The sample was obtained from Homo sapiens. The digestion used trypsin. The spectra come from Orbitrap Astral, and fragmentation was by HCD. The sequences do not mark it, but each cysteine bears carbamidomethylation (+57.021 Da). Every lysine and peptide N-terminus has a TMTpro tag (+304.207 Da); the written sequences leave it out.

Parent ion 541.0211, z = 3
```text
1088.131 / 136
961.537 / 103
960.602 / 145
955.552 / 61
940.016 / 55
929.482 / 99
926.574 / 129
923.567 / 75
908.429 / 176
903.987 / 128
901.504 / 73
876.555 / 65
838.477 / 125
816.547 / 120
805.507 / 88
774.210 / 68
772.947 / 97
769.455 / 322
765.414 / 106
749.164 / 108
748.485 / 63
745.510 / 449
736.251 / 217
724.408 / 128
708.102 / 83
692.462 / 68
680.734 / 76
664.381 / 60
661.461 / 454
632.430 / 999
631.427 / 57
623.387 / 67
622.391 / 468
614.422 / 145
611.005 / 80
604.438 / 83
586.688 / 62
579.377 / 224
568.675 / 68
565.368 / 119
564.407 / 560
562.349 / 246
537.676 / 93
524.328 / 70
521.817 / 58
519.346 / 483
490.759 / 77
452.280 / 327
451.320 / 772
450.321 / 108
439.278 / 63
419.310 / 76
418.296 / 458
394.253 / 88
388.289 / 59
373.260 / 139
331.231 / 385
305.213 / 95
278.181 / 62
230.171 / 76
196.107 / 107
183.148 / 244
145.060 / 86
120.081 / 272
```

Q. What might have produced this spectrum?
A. LTLIAGSPLK 0.99

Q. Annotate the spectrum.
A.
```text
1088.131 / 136 [n/a]
961.537 / 103 [n/a]
960.602 / 145 [b7]
955.552 / 61 [n/a]
940.016 / 55 [n/a]
929.482 / 99 [n/a]
926.574 / 129 [n/a]
923.567 / 75 [n/a]
908.429 / 176 [n/a]
903.987 / 128 [n/a]
901.504 / 73 [n/a]
876.555 / 65 [y6]
838.477 / 125 [n/a]
816.547 / 120 [b5]
805.507 / 88 [y5]
774.210 / 68 [n/a]
772.947 / 97 [n/a]
769.455 / 322 [n/a]
765.414 / 106 [n/a]
749.164 / 108 [n/a]
748.485 / 63 [y4]
745.510 / 449 [b4]
736.251 / 217 [n/a]
724.408 / 128 [n/a]
708.102 / 83 [n/a]
692.462 / 68 [n/a]
680.734 / 76 [n/a]
664.381 / 60 [n/a]
661.461 / 454 [y3]
632.430 / 999 [b3]
631.427 / 57 [n/a]
623.387 / 67 [n/a]
622.391 / 468 [n/a]
614.422 / 145 [b3-H2O]
611.005 / 80 [n/a]
604.438 / 83 [a3]
586.688 / 62 [n/a]
579.377 / 224 [n/a]
568.675 / 68 [n/a]
565.368 / 119 [n/a]
564.407 / 560 [y2]
562.349 / 246 [n/a]
537.676 / 93 [n/a]
524.328 / 70 [n/a]
521.817 / 58 [n/a]
519.346 / 483 [b2]
490.759 / 77 [n/a]
452.280 / 327 [n/a]
451.320 / 772 [y1]
450.321 / 108 [n/a]
439.278 / 63 [n/a]
419.310 / 76 [n/a]
418.296 / 458 [b1]
394.253 / 88 [y5-H2O^2]
388.289 / 59 [n/a]
373.260 / 139 [n/a]
331.231 / 385 [y3^2]
305.213 / 95 [tag ion]
278.181 / 62 [n/a]
230.171 / 76 [n/a]
196.107 / 107 [n/a]
183.148 / 244 [n/a]
145.060 / 86 [int. GS]
120.081 / 272 [n/a]
```

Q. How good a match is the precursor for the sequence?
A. That is an error of -3.5 ppm, since the calculated m/z is 541.0230.

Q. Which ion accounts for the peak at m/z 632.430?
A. m/z 632.430 is labelled b3, which refers to the first 3 residues (LTL), charge 1+.

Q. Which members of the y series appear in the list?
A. y1, y2, y3, y4, y5 and y6.